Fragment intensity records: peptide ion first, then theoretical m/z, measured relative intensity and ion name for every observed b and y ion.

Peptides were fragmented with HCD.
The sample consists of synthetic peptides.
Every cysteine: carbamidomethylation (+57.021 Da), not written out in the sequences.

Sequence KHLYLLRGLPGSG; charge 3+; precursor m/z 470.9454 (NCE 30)
163.071 <45.0> "y2"
220.093 <2.0> "y3"
266.161 <14.0> "b2"
317.146 <19.0> "y4"
328.200 <2.0> "b5(2+)"
379.245 <9.0> "b3"
462.793 <2.0> "b7(2+)"
491.303 <9.0> "b8(2+)"
542.309 <3.0> "b4"
547.845 <99.0> "b9(2+)"
596.372 <10.0> "b10(2+)"
624.882 <100.0> "b11(2+)"
643.352 <1.0> "y7"
655.393 <2.0> "b5"
668.398 <18.0> "b12(2+)"
756.436 <1.0> "y8"
1094.683 <3.0> "b9"

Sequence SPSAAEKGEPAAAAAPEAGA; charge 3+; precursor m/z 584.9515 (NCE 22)
147.076 <60.0> "y2"
185.092 <3.0> "b2"
218.114 <32.0> "y3"
272.124 <2.0> "b3"
343.161 <2.0> "b4"
347.156 <2.0> "y4"
414.198 <4.0> "b5"
429.204 <2.0> "b9(2+)"
444.209 <29.0> "y5"
513.249 <10.0> "b11(2+)"
515.246 <4.0> "y6"
543.241 <5.0> "b6"
548.767 <11.0> "b12(2+)"
584.286 <33.0> "b13(2+)"
605.807 <1.0> "y14(2+)"
619.804 <72.0> "b14(2+)"
655.323 <100.0> "b15(2+)"
671.336 <1.0> "b7"
703.849 <4.0> "b16(2+)"
728.357 <2.0> "y9"
768.370 <51.0> "b17(2+)"
803.889 <13.0> "b18(2+)"
832.400 <5.0> "b19(2+)"
833.408 <1.0> "y19(2+)"
857.400 <8.0> "b9"
896.447 <2.0> "y11"
1025.490 <2.0> "y12"
1096.527 <2.0> "b12"
1167.564 <2.0> "b13"
1238.601 <6.0> "b14"
1309.638 <20.0> "b15"

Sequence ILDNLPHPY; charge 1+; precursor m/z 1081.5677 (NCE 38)
182.081 <4.0> "y1"
227.175 <29.0> "b2"
279.134 <100.0> "y2"
342.202 <25.0> "b3"
416.193 <10.0> "y3"
456.245 <41.0> "b4"
513.246 <16.0> "y4"
569.329 <15.0> "b5"
666.382 <4.0> "b6"

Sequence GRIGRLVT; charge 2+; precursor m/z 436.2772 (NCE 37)
120.066 <24.2> "y1"
214.130 <25.8> "b2"
219.134 <9.1> "y2"
270.672 <100.0> "b5(2+)"
327.214 <39.4> "b3"
376.748 <22.7> "b7(2+)"
384.235 <9.1> "b4"
407.767 <4.5> "y7(2+)"
488.319 <3.0> "y4"
545.341 <40.9> "y5"
653.421 <3.0> "b6"
658.425 <51.5> "y6"
752.489 <3.0> "b7"

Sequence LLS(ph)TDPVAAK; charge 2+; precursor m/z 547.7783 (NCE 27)
147.113 <12.0> "y1"
218.150 <10.0> "y2"
227.175 <46.0> "b2"
289.187 <18.0> "y3"
394.174 <12.0> "b3"
485.308 <54.0> "y5"
491.236 <24.0> "y9(2+)"
600.335 <16.0> "y6"
610.248 <10.0> "b5"
701.383 <25.0> "y7"
868.381 <100.0> "y8"
981.465 <9.0> "y9"

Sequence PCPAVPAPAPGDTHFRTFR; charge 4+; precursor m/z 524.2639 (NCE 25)
175.119 <1.0> "y1"
258.091 <8.0> "b2"
411.876 <28.0> "y10(3+)"
426.181 <9.0> "b4"
467.906 <41.0> "y12(3+)"
482.759 <6.0> "y7(2+)"
523.936 <16.0> "y14(3+)"
525.249 <52.0> "b5"
540.273 <2.0> "y8(2+)"
568.783 <4.0> "y9(2+)"
617.310 <100.0> "y10(2+)"
652.828 <14.0> "y11(2+)"
693.339 <35.0> "b7"
701.355 <95.0> "y12(2+)"
736.873 <7.0> "y13(2+)"
785.400 <6.0> "y14(2+)"
861.429 <2.0> "b9"

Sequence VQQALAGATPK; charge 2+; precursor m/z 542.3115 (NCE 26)
147.113 <1.0> "y1"
228.134 <61.0> "b2"
244.166 <12.0> "y2"
345.213 <6.0> "y3"
356.193 <14.0> "b3"
416.250 <1.0> "y4"
427.230 <8.0> "b4"
428.748 <4.0> "y9(2+)"
473.272 <16.0> "y5"
492.777 <9.0> "y10(2+)"
540.314 <4.0> "b5"
544.309 <25.0> "y6"
611.351 <3.0> "b6"
657.393 <21.0> "y7"
728.430 <38.0> "y8"
739.410 <1.0> "b8"
840.457 <6.0> "b9"
856.489 <100.0> "y9"
984.547 <2.0> "y10"

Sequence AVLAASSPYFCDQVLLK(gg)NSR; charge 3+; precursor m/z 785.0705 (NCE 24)
171.113 <31.0> "b2"
175.119 <2.0> "y1"
262.151 <4.0> "y2"
284.197 <39.0> "b3"
355.234 <22.0> "b4"
366.212 <2.0> "y5(2+)"
376.194 <15.0> "y3"
422.754 <3.0> "y6(2+)"
426.271 <13.0> "b5"
472.288 <1.0> "y7(2+)"
513.303 <5.0> "b6"
600.335 <4.0> "b7"
618.332 <21.0> "y4"
673.846 <2.0> "y10(2+)"
731.416 <17.0> "y5"
747.380 <8.0> "y11(2+)"
828.912 <3.0> "y12(2+)"
844.500 <24.0> "y6"
877.438 <100.0> "y13(2+)"
920.954 <41.0> "y14(2+)"
943.568 <6.0> "y7"
964.470 <43.0> "y15(2+)"
999.989 <50.0> "y16(2+)"
1035.507 <44.0> "y17(2+)"
1071.627 <7.0> "y8"
1092.049 <22.0> "y18(2+)"
1186.654 <6.0> "y9"
1346.684 <8.0> "y10"
1493.753 <5.0> "y11"
1753.869 <2.0> "y13"

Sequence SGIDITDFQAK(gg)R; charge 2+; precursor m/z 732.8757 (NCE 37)
145.061 <6.0> "b2"
175.119 <41.0> "y1"
258.145 <22.0> "b3"
373.172 <57.0> "b4"
417.257 <10.0> "y2"
488.294 <19.0> "y3"
616.353 <18.0> "y4"
763.421 <63.0> "y5"
878.448 <44.0> "y6"
979.496 <100.0> "y7"
1092.580 <22.0> "y8"
1207.607 <35.0> "y9"

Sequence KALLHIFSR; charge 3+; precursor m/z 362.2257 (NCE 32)
175.119 <30.0> "y1"
200.139 <1.0> "b2"
262.151 <18.0> "y2"
282.187 <2.0> "b5(2+)"
313.223 <4.0> "b3"
330.185 <66.0> "y5(2+)"
386.727 <15.0> "y6(2+)"
409.219 <100.0> "y3"
426.307 <10.0> "b4"
443.269 <5.0> "y7(2+)"
478.787 <10.0> "y8(2+)"
522.303 <88.0> "y4"
563.366 <9.0> "b5"
659.362 <42.0> "y5"
772.446 <18.0> "y6"

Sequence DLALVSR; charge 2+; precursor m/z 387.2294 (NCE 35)
175.119 <22.0> "y1"
229.118 <41.0> "b2"
262.151 <13.0> "y2"
300.155 <9.0> "b3"
361.219 <33.0> "y3"
474.303 <44.0> "y4"
545.341 <100.0> "y5"

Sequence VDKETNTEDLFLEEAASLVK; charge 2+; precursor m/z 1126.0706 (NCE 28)
147.113 <17.0> "y1"
215.103 <1.0> "b2"
246.181 <31.0> "y2"
343.198 <30.0> "b3"
359.265 <20.0> "y3"
446.297 <41.0> "y4"
472.240 <70.0> "b4"
517.334 <27.0> "y5"
573.288 <36.0> "b5"
588.372 <39.0> "y6"
687.331 <32.0> "b6"
717.414 <43.0> "y7"
767.867 <2.0> "b13(2+)"
788.378 <21.0> "b7"
832.388 <9.0> "b14(2+)"
846.457 <48.0> "y8"
867.907 <8.0> "b15(2+)"
903.426 <9.0> "b16(2+)"
917.421 <26.0> "b8"
946.942 <11.0> "b17(2+)"
959.541 <62.0> "y9"
1003.484 <7.0> "b18(2+)"
1019.023 <100.0> "y18(2+)"
1032.448 <45.0> "b9"
1053.018 <10.0> "b19(2+)"
1076.536 <24.0> "y19(2+)"
1106.609 <74.0> "y10"
1145.532 <28.0> "b10"
1219.693 <54.0> "y11"
1292.600 <20.0> "b11"
1334.720 <44.0> "y12"
1405.685 <13.0> "b12"
1463.763 <31.0> "y13"
1534.727 <7.0> "b13"
1564.810 <24.0> "y14"
1663.770 <6.0> "b14"
1779.901 <17.0> "y16"
1908.944 <7.0> "y17"

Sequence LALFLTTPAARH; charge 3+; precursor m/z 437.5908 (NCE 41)
156.077 <49.0> "y1"
185.128 <100.0> "b2"
276.156 <43.0> "y5(2+)"
298.213 <28.0> "b3"
312.178 <6.0> "y2"
326.680 <2.0> "y6(2+)"
383.215 <23.0> "y3"
445.281 <5.0> "b4"
454.252 <56.0> "y4"
551.305 <95.0> "y5"
599.341 <2.0> "y11(2+)"
652.353 <14.0> "y6"
753.400 <23.0> "y7"
866.484 <8.0> "y8"
1013.553 <1.0> "y9"

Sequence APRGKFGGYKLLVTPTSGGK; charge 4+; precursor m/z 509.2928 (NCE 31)
147.113 <4.0> "y1"
204.134 <3.0> "y2"
255.661 <2.0> "b5(2+)"
261.156 <8.0> "y3"
273.648 <49.0> "y6(2+)"
324.172 <13.0> "y7(2+)"
325.198 <1.0> "b3"
329.195 <8.0> "b6(2+)"
348.188 <22.0> "y4"
357.706 <2.0> "b7(2+)"
392.561 <4.0> "b11(3+)"
430.256 <9.0> "b12(3+)"
449.235 <23.0> "y5"
463.278 <6.0> "b13(3+)"
467.748 <3.0> "b9(2+)"
496.961 <9.0> "b14(3+)"
508.952 <1.0> "y15(3+)"
510.315 <11.0> "b5"
531.796 <17.0> "b10(2+)"
546.288 <100.0> "y6"
588.338 <22.0> "b11(2+)"
632.369 <2.0> "y12(2+)"
644.880 <24.0> "b12(2+)"
647.336 <29.0> "y7"
657.383 <2.0> "b6"
689.390 <3.0> "y14(2+)"
694.414 <15.0> "b13(2+)"
744.938 <9.0> "b14(2+)"
746.404 <8.0> "y8"
859.488 <2.0> "y9"
934.489 <2.0> "b9"